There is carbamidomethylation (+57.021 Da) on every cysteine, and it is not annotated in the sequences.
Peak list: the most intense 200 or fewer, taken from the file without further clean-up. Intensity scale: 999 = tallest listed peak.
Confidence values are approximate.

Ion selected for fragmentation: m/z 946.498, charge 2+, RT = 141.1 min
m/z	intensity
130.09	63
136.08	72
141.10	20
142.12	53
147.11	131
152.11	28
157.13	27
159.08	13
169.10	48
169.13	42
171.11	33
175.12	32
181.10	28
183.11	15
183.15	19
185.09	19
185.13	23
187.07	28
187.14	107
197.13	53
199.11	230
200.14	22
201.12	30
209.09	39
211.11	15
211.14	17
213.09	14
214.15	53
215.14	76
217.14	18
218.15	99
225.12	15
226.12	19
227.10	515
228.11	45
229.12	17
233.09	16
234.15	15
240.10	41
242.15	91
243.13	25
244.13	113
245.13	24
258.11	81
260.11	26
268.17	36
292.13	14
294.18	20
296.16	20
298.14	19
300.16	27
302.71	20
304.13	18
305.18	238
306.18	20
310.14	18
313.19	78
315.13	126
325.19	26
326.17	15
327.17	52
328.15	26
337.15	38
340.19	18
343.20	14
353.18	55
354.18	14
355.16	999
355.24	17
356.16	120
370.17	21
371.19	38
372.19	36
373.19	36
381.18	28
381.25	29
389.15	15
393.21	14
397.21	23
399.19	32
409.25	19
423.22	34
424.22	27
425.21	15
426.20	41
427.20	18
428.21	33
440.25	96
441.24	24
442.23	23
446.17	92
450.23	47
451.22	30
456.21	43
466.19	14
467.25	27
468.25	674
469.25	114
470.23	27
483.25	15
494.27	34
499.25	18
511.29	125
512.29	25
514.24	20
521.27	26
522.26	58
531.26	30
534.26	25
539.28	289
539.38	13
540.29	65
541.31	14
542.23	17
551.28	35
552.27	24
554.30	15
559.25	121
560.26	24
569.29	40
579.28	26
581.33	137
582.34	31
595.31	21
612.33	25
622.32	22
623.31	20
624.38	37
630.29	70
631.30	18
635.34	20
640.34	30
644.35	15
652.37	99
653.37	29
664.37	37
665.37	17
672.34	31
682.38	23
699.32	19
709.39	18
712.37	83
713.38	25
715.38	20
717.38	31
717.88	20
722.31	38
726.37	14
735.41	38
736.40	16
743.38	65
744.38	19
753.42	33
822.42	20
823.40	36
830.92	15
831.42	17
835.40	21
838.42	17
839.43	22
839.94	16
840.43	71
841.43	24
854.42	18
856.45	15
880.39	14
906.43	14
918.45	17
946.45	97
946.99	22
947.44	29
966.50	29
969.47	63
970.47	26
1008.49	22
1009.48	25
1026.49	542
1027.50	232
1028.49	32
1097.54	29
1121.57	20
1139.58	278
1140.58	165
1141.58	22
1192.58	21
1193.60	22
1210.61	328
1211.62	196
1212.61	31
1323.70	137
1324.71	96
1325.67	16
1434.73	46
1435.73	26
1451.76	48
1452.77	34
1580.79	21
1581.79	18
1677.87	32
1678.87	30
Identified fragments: y1 +K at 147.11; y2 +A at 218.15; y3 +S at 305.18; y4 +Y at 468.25; y5 +I at 581.33; y6 +M at 712.37; y7 +Q at 840.43; y8 +E at 969.47; y9 +G at 1026.49; y10 +I at 1139.58; y11 +A at 1210.61; y12 +L at 1323.70; y13 +Q at 1451.76; y14 +E at 1580.79; y15++ +P at 839.43; b2 +LT at 215.14; b5 +PEQ at 569.29; b6 +L at 682.38; y1-NH3 at 130.09; y2-H2O at 200.14; y2-NH3 at 201.12; y4-H2O at 450.23; y4-NH3 at 451.22; y7-H2O at 822.42; y7-NH3 at 823.40; y9-H2O at 1008.49; y10-H2O at 1121.57; y11-NH3 at 1193.60; y13-NH3 at 1434.73; y13-H2O++ at 717.38; y15-NH3++ at 830.92; b2-H2O at 197.13; b3-H2O at 294.18; b4-H2O at 423.22; b5-H2O at 551.28; b6-H2O at 664.37; b7-H2O at 735.41; a2 at 187.14; int(LA-CO) at 157.13; int(SA) at 159.08; int(IG) at 171.11; int(TP-H2O) at 181.10; int(LA) at 185.13; int(GE) at 187.07; int(TP) at 199.11; int(PE-H2O) at 209.09; int(QL-CO) at 214.15; int(MI-CO) at 217.14; int(PE) at 227.10; int(EQ-H2O) at 240.10; int(QL) at 242.15; int(MI) at 245.13; int(EQ) at 258.11; int(QM) at 260.11; int(IGE) at 300.16; int(TPE-H2O) at 310.14; int(QLA) at 313.19; int(GEQ) at 315.13; int(TPE) at 328.15; int(PEQ-H2O) at 337.15; int(EQL-H2O) at 353.18; int(PEQ) at 355.16; int(EQL) at 371.19; int(QMI) at 373.19; int(EQM) at 389.15; int(EQLA) at 442.23; int(GEQM) at 446.17; int(TPEQ) at 456.21; int(PEQLA) at 539.28; int(PEQLAI) at 652.37; immonium Y at 136.08; int(PE) isotope at 228.11; y3 isotope at 306.18; int(PEQ) isotope at 356.16; y4 isotope at 469.25; int(PEQLA) isotope at 540.29; int(PEQLAI) isotope at 653.37; b6-H2O isotope at 665.37; y6 isotope at 713.38; y13-H2O++ isotope at 717.88; b7-H2O isotope at 736.40; y15-NH3++ isotope at 831.42; y15++ isotope at 839.94; y7 isotope at 841.43; y8 isotope at 970.47; y9 isotope at 1027.50; y10 isotope at 1140.58; y10 2nd isotope at 1141.58; y11 isotope at 1211.62; y11 2nd isotope at 1212.61; y12 isotope at 1324.71; y13-NH3 isotope at 1435.73; y14 isotope at 1581.79
Interpretation: LTPEQLAIGEQMIYSAK
Chance of being right: 99%
Could also be: nothing close
PTMs: none
Chemical formula: C84H138N20O27S
Bond coverage: 15 of 16
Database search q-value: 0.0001
Protein match: Putative rRNA methyltransferase (CELE_H06I04.3, Q9N5N9)
Observed mass: 1890.981 Da

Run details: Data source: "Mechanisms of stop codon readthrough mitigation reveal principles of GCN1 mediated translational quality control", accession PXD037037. The study covers Caenorhabditis elegans and Homo sapiens. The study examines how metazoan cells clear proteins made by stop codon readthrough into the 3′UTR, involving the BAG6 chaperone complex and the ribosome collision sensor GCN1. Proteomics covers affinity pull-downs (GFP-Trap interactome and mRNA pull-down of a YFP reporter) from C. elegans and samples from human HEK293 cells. Cleavage enzyme: trypsin. Instrument: Q Exactive HF (fragmentation by HCD).